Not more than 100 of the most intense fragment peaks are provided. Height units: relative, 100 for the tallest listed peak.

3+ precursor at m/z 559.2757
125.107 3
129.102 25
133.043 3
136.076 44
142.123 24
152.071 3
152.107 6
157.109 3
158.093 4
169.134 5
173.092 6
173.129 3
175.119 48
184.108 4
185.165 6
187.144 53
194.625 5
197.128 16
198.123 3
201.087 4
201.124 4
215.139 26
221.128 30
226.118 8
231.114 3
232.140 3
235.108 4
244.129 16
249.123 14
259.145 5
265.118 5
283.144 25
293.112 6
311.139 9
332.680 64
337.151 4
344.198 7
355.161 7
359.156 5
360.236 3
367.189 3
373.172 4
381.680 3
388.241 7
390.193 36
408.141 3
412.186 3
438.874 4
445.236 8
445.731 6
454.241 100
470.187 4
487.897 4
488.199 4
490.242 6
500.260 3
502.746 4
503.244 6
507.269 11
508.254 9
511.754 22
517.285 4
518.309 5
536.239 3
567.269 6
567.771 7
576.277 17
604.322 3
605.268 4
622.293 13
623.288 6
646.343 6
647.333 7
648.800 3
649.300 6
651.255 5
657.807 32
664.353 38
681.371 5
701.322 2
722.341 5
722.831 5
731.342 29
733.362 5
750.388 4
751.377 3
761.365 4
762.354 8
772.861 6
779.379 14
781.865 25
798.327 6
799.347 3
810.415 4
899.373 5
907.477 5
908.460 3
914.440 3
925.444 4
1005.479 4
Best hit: ITFYEDKN(deam)FQ(deam)GRR (prob. 0.99)
Mass error: +3.0 ppm; Explained intensity: 77%; Bonds covered: 11 of 12; Protein: Gamma-crystallin S (CRYGS, P22914); Protein's organism: Homo sapiens; Neutral mass: 1674.805 Da; Order not fixed by the main ion series: G11-R12
Annotated peaks:
y1: 175.119
y3: 388.241
y3²⁺: 194.625
y4: 517.285
y4²⁺: 259.145
y5: 664.353
y5²⁺: 332.680
y6: 779.379
y6²⁺: 390.193
y7: 907.477
y7²⁺: 454.241
y8²⁺: 511.754
y9²⁺: 576.277
y10²⁺: 657.807
y10³⁺: 438.874
y11²⁺: 731.342
y11³⁺: 487.897
y12²⁺: 781.865
b2: 215.139
y1-H2O: 157.109
y1-NH3: 158.093
y4-NH3: 500.260
y5-NH3: 647.333
y6-NH3: 762.354
y6-NH3²⁺: 381.680
y7-NH3²⁺: 445.731
y8-NH3: 1005.479
y8-H2O²⁺: 502.746
y8-NH3²⁺: 503.244
y9-H2O²⁺: 567.269
y10-H2O²⁺: 648.800
y10-NH3²⁺: 649.300
y11-H2O²⁺: 722.341
y11-NH3²⁺: 722.831
y12-H2O²⁺: 772.861
b2-H2O: 197.128
b3-H2O: 344.198
a2: 187.144
TF-CO internal: 221.128
TF-H2O internal: 231.114
DK internal: 244.129
TF internal: 249.123
YE-CO internal: 265.118
FY-CO internal: 283.144
YE internal: 293.112
FY internal: 311.139
EDK-H2O internal: 355.161
DKN(deam) internal: 359.156
EDK internal: 373.172
YED internal: 408.141
TFY internal: 412.186
EDKN(deam) internal: 488.199
FQ(deam)GR internal: 490.242
YEDK internal: 536.239
Y immonium: 136.076
y9-H2O²⁺ 13C: 567.771

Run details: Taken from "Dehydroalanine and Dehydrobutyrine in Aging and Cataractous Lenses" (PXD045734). Species: Homo sapiens. Experimental condition: material: lens fiber cells; extract: urea-insoluble fraction; lens region: inner nucleus. Protein digestion was performed with trypsin. The mass spectrometer used was Q Exactive, with HCD as the fragmentation method.